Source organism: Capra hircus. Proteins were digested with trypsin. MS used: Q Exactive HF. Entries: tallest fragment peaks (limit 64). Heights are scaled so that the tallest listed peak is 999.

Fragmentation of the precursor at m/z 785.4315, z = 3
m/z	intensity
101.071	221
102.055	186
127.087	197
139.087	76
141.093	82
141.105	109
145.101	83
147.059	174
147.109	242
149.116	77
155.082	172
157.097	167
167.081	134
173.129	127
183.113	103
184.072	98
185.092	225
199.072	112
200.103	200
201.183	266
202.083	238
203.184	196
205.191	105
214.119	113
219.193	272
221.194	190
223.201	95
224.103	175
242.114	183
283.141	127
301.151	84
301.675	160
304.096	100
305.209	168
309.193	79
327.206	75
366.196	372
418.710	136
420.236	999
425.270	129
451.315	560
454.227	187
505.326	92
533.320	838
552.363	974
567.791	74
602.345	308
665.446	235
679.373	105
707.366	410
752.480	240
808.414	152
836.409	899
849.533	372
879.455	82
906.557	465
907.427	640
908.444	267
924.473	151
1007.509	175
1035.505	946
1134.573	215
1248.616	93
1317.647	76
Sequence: [+304.2054]-DIC[+71.0371]EAQVNSLGPSITK[+304.2054]
Probability: 0.90
Mods: an iTRAQ 8-plex tag on the N-terminus, propionamide on C3 and an iTRAQ 8-plex tag on K16
Elemental formula: C87[13C]14H172N26[15N]2O33S
Intensity explained: 71%
What each peak is: 451.32 -> y1 | 552.36 -> y2 | 665.45 -> y3 | 752.48 -> y4 | 849.53 -> y5 | 425.27 -> y5++ | 906.56 -> y6 | 420.24 -> b1 | 533.32 -> b2 | 707.37 -> b3 | 836.41 -> b4 | 1035.51 -> b6 | 1134.57 -> b7 | 1248.62 -> b8 | 602.35 -> y9-NH3++ | 1317.65 -> b9-H2O | 505.33 -> a2 | 679.37 -> a3 | 808.41 -> a4 | 1007.51 -> a6 | 127.09 -> GP-CO internal | 155.08 -> GP internal | 157.10 -> PS-CO internal | 167.08 -> PS-H2O internal | 184.07 -> NS-H2O internal | 185.09 -> PS internal | 200.10 -> AQ internal | 202.08 -> NS internal | 214.12 -> VN internal | 224.10 -> GPS-H2O internal | 242.11 -> GPS internal | 283.14 -> VNS-H2O internal | 301.15 -> VNS internal | 304.10 -> C[+71.0371]E internal | 101.07 -> immonium Q | 102.06 -> immonium E | 305.21 -> intact tag